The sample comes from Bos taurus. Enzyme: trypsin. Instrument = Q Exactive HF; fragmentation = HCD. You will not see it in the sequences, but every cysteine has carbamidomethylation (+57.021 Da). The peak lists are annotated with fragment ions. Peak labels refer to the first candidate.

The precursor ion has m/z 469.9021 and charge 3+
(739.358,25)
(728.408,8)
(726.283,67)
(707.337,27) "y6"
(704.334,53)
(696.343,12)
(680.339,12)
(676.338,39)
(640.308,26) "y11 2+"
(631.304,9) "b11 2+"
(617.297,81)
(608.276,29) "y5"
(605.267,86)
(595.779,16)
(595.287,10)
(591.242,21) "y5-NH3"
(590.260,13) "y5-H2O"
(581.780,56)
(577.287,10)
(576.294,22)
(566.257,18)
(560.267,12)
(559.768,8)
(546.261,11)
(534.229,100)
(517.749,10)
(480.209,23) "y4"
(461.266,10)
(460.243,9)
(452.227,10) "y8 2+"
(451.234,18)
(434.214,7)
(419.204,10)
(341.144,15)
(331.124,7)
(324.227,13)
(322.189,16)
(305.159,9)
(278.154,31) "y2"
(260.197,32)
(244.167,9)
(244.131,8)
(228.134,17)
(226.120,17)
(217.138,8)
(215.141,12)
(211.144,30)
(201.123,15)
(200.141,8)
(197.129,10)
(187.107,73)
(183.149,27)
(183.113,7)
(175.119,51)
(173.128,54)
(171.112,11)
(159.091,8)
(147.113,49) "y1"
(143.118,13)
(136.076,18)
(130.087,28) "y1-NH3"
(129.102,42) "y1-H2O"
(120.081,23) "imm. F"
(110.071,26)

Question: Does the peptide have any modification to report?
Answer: No, there is none to report.

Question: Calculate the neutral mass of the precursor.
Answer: 1406.684 Da, the result of (m/z minus 1.00728) times 3.

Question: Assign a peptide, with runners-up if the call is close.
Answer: KFNDPVVQSDMK
Reliability: 0.99

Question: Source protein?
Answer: Heat shock 70 kDa protein 1-like (HSPA1L, P0CB32), residues 79 to 90.

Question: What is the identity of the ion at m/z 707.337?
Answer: The peak at m/z 707.337 is y6: the last 6 residues (VQSDMK), charge 1+.

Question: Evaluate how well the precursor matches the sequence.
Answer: Referenced to the computed m/z of 469.9027, the error is -1.4 ppm.

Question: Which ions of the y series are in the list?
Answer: y1, y2, y4, y5, y6, y8 and y11.